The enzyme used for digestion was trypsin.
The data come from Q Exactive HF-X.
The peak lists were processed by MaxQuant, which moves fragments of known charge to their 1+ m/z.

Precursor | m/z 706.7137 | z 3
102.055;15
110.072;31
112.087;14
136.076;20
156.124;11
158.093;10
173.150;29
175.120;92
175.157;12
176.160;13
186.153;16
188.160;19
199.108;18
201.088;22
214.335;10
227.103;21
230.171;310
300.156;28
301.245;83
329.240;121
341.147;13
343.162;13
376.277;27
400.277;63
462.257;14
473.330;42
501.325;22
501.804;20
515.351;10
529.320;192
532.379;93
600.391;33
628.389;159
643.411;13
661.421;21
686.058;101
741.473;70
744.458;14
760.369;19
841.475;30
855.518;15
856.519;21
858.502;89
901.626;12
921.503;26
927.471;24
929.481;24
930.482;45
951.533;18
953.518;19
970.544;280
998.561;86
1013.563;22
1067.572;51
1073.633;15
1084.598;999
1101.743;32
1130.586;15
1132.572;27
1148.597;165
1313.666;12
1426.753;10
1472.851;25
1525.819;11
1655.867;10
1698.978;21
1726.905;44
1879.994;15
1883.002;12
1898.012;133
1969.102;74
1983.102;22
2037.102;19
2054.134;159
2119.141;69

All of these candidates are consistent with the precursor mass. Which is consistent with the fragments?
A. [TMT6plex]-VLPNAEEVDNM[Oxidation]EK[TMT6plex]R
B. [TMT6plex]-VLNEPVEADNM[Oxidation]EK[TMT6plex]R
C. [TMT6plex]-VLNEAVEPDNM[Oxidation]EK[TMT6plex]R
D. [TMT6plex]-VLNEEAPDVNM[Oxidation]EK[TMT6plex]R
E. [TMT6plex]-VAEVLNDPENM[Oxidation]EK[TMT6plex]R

Option: E; peptide: [TMT6plex]-VAEVLNDPENM[Oxidation]EK[TMT6plex]R. Number of matched b and y ions: 4 for A, 4 for B, 5 for C, 4 for D and 11 for E.

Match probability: 0.99
Explained peaks: {"E immonium": 102.055, "R-NH3 immonium": 112.087, "y1-NH3": 158.093, "y1": 175.120, "intact tag": 230.171, "AEV internal": 300.156, "a1": 301.245, "b1": 329.240, "PEN internal": 341.147, "LND internal": 343.162, "b2": 400.277, "a3": 501.325, "y2-NH3": 515.351, "b3": 529.320, "y2": 532.379, "a4": 600.391, "b4": 628.389, "y3-H2O": 643.411, "y3": 661.421, "b5": 741.473, "y4-CH4SO": 744.458, "b6": 855.518, "y5-CH4SO": 858.502, "b7-NH3": 953.518, "b7": 970.544, "y7-CH4SO": 1084.598, "y7-H2O": 1130.586, "y7": 1148.597, "y9-CH4SO": 1313.666, "y10-CH4SO": 1426.753, "y11-CH4SO": 1525.819}